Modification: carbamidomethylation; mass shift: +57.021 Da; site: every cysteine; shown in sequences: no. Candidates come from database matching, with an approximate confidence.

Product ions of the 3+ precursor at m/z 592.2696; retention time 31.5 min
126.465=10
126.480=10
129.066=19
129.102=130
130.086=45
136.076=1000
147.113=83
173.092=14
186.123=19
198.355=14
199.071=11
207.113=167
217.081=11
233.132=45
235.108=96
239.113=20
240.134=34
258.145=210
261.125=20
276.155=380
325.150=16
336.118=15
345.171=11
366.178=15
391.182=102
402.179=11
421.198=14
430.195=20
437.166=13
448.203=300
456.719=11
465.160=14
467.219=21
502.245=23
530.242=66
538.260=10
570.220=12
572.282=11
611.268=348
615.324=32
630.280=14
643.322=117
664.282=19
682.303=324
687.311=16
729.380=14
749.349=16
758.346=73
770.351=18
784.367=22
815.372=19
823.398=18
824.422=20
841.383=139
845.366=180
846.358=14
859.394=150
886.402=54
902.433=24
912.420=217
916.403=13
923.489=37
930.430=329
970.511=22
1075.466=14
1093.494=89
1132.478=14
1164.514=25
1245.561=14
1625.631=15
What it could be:
  AGYTHIDTAYAYGN[Deamidated]EK | very high, 99%
Modified residues: deamidation on N14; Chemical formula: C79H111N19O28; Theoretical neutral mass: 1773.7846 Da; Mass error: +1.3 ppm; Intensity explained: 87%; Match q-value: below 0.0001; Organism: Sordaria macrospora; Observed mass: 1773.787 Da; Stretches of unproven order: A1-G2, Y3-H5
Assignments:
* 129.07 = b2
* 129.10 = y1-H2O
* 130.09 = y1-NH3
* 136.08 = Y immonium
* 147.11 = y1
* 173.09 = int(TA)
* 199.07 = int(DT-H2O)
* 207.11 = int(AY-CO)
* 217.08 = int(DT)
* 235.11 = int(AY)
* 239.11 = int(TH)
* 258.15 = y2-H2O
* 276.16 = y2
* 336.12 = int(YGN[Deamidated])
* 366.18 = int(HID)
* 391.18 = y3
* 402.18 = int(YTH)
* 421.20 = b8-H2O 2+
* 430.20 = y4-H2O
* 448.20 = y4
* 456.72 = b9-H2O 2+
* 465.16 = int(YGN[Deamidated]E)
* 611.27 = y5
* 615.32 = a6
* 643.32 = b6
* 682.30 = y6
* 758.35 = b7
* 841.38 = b8-H2O
* 845.37 = y7
* 859.39 = b8
* 902.43 = a9
* 912.42 = b9-H2O
* 916.40 = y8
* 930.43 = b9
* 1093.49 = b10
* 1132.48 = y10
* 1245.56 = y11

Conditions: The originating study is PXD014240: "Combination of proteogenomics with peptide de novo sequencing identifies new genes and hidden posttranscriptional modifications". Sample from Sordaria macrospora. The sample: strain: R19027 (wild type); genotype: wild type; genome: PRJNA391581; material: mycelium; time: 7 days; medium: BMM liquid medium; method: trypsin digestion, pH 8. The protein sample was treated with trypsin for digestion.